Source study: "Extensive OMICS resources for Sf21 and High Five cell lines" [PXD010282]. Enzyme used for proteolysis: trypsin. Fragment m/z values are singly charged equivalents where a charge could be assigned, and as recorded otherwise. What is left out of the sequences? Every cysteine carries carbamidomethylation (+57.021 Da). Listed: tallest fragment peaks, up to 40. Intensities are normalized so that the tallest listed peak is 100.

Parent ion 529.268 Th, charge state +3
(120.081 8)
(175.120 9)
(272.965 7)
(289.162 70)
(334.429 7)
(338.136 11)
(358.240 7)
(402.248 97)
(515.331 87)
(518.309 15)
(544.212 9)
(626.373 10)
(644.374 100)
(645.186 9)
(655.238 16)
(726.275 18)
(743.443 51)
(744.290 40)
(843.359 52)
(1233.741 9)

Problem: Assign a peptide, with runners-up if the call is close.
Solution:
  EPEMADAVVELIGGR: 0.99

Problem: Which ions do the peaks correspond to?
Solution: 175.120 -> y1; 289.162 -> y3; 338.136 -> b3-H2O; 402.248 -> y4; 515.331 -> y5; 544.212 -> PEMAD internal; 644.374 -> y6; 655.238 -> b6-H2O; 726.275 -> b7-H2O; 743.443 -> y7; 744.290 -> b7; 843.359 -> b8